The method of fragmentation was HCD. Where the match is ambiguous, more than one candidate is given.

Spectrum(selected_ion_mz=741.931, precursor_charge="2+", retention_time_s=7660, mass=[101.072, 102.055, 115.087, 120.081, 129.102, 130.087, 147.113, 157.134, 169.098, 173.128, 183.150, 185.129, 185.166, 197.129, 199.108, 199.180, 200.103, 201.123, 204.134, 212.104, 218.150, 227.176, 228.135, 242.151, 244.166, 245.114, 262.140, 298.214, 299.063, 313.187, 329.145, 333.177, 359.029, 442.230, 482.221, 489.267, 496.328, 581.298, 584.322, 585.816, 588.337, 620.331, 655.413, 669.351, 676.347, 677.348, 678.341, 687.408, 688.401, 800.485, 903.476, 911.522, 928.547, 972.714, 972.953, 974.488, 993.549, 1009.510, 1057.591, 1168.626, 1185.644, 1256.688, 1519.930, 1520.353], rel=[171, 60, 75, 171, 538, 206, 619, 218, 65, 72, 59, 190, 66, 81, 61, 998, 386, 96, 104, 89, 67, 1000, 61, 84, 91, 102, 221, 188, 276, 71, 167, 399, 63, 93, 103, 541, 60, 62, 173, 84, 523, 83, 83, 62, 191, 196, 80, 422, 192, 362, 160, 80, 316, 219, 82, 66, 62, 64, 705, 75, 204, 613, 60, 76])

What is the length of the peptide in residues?
The peptide has 14 residues.

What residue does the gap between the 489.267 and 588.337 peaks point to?
The interval measures 99.070 and matches valine (V), residue mass 99.068.

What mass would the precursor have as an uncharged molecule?
Using (m/z − 1.00728) × 2, the mass is 1481.847 Da.

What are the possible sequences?
1) ILAQEQLVVGVADK (confidence 0.99)

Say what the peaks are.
{"Imm-Q": 101.072, "Imm-E": 102.055, "y1-H2O": 129.102, "y1-NH3": 130.087, "y1": 147.113, "int(LA-CO)": 157.134, "int(LA)": 185.129, "a2": 199.180, "int(AQ)": 200.103, "b2": 227.176, "int(GVA)": 228.135, "int(QL)": 242.151, "y2-NH3": 245.114, "y2": 262.140, "b3": 298.214, "int(LAQ)": 313.187, "int(AQE)": 329.145, "y3": 333.177, "int(LAQE)": 442.230, "y5": 489.267, "y11-H2O++": 584.322, "y6": 588.337, "y12-NH3++": 620.331, "y7": 687.408, "y8": 800.485, "y9-NH3": 911.522, "y9": 928.547, "y10": 1057.591, "y11-NH3": 1168.626, "y11": 1185.644, "y12": 1256.688}

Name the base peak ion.
Peak at m/z 227.176, assigned b2: the first 2 residues (IL), charge 1+.

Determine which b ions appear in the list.
b2 and b3.

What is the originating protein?
Bifunctional coenzyme A synthase (COASY, Q13057), residues 216 to 229.